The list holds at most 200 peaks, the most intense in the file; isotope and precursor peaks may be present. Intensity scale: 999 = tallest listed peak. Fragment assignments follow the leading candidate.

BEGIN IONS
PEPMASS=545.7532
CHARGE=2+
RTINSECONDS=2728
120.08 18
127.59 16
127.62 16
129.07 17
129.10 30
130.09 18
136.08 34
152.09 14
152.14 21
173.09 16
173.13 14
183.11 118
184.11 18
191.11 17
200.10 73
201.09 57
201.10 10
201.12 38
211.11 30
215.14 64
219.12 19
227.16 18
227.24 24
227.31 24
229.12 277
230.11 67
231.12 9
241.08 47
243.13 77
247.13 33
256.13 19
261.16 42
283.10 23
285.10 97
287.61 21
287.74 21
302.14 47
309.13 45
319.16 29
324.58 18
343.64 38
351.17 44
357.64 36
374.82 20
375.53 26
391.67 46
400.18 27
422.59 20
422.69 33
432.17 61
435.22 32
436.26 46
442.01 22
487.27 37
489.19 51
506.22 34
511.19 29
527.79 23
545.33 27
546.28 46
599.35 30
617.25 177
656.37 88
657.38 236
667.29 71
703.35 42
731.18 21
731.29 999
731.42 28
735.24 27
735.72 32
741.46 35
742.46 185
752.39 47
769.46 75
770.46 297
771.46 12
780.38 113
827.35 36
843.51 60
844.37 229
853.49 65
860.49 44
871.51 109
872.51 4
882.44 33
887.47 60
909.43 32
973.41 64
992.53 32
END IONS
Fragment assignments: [(731.29, "b6"), (229.12, "y2-H2O"), (844.37, "b7"), (617.25, "b5"), (780.38, "b7-CH4SO"), (285.10, "b2"), (667.29, "b6-CH4SO"), (973.41, "b8"), (432.17, "b3"), (489.19, "b4"), (309.13, "b5^2+"), (827.35, "b7-NH3"), (357.64, "b6-NH3^2+"), (422.69, "b7^2+"), (247.13, "y2"), (909.43, "b8-CH4SO"), (120.08, "immonium F")]
Interpretation: HM[+15.9949]FGQNLEV - very strong, 99%
Matched intensity: 43%
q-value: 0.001
Source protein: Protein fuzzy homolog (FUZ, Q9BT04)
Position in protein: 50-58
Species: Homo sapiens
Measured neutral mass: 1089.492 Da
Order not fixed by the main ion series: H1-M2

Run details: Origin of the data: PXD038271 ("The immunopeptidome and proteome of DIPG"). Organism: Homo sapiens. The sample: strain: SU-DIPG43; material: cultured cells; health: diffuse intrinsic pontine glioma; medium: tumor stem medium; extract: HLA-A2 peptide pull-down (BB7.2); method: Q Exactive Plus, nanoLC-MS/MS DDA. No enzymatic digestion preceded the measurement of these peptides.